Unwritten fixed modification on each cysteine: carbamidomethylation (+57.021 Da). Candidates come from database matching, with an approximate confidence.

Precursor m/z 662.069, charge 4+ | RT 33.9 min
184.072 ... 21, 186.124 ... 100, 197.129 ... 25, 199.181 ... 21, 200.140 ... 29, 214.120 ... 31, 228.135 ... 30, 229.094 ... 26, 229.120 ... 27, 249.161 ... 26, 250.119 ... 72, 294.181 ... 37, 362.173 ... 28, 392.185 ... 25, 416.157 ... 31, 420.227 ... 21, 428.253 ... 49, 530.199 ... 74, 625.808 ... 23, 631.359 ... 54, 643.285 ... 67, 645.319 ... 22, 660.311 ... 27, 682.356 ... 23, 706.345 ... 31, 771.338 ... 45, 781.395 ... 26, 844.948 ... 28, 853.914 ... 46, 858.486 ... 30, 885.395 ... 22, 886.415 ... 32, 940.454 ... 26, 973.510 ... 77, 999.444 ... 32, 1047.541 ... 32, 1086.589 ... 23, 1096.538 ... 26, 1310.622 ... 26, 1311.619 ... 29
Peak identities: y2+ +FK (294.181); y5+ +SHI (631.359); y7+ +NI (858.486); y8+ +D (973.510); y9+ +I (1086.589); b3+ +DYH (416.157); b4+ +N (530.199); b5+ +I (643.285); b6+ +Q (771.338); b7+ +N (885.395); b8+ +N (999.444)
Peptide call: DYHNIQNNFNANNIDNISHIFK, probability 0.99
Modified residues: none
Formula: C116H169N35O37
Matched intensity: 35%
Bond coverage: 11 of 21
Neutral mass: 2644.247 Da
Stretches of unproven order: D1-H3, F9-N13, N16-I17, S18-I20, F21-K22

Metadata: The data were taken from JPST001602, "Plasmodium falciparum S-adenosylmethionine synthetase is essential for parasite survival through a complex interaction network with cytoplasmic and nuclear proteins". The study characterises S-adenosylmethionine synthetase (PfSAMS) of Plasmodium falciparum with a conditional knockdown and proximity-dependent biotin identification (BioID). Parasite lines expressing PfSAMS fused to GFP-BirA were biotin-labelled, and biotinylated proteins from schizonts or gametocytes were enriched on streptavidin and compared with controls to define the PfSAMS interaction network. Recorded for this sample: organism: Plasmodium falciparum; strain: NF54; extract: streptavidin pull-down of biotinylated proteins; method: nanoLC-MS/MS Orbitrap Exploris 480 DDA positive mode. The protease here was trypsin. Peptide fragmentation: HCD.